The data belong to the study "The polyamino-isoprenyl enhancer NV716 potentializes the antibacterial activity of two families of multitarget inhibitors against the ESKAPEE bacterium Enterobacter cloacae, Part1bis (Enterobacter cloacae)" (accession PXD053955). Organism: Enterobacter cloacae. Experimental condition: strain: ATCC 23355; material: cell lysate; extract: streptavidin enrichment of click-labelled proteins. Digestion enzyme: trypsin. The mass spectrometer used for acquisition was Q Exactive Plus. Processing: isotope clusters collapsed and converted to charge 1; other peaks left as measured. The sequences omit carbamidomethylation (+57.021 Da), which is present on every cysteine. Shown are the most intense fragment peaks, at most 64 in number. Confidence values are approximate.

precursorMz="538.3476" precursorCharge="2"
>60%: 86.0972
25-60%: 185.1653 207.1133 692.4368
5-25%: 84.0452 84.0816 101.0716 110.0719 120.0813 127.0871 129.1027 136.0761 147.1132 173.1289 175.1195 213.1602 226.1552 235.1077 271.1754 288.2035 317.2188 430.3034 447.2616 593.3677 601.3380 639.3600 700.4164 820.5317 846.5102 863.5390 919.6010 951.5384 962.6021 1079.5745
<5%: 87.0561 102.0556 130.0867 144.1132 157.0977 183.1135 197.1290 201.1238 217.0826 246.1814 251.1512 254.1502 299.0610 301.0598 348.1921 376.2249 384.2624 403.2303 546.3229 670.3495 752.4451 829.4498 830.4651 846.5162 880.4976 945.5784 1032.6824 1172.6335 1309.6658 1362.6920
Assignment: IVK[+43.0058]VYLAVK (prob. 0.90)
Elemental formula: C52H90N12O12 | Explained intensity: 56% | Backbone bonds with an ion: 8 of 8 | Residues whose order the peaks leave open: none
Peaks accounted for:
* 147.1132 = y1
* 246.1814 = y2
* 317.2188 = y3
* 430.3034 = y4
* 593.3677 = y5
* 692.4368 = y6
* 863.5390 = y7
* 962.6021 = y8
* 213.1602 = b2
* 384.2624 = b3
* 129.1027 = y1-H2O
* 130.0867 = y1-NH3
* 846.5102 = y7-NH3
* 945.5784 = y8-NH3
* 185.1653 = a2
* 271.1754 = VK[+43.0058] internal
* 348.1921 = YLA internal
* 376.2249 = VYL internal
* 447.2616 = VYLA internal
* 84.0816 = K-NH3 immonium
* 86.0972 = L/I immonium
* 136.0761 = Y immonium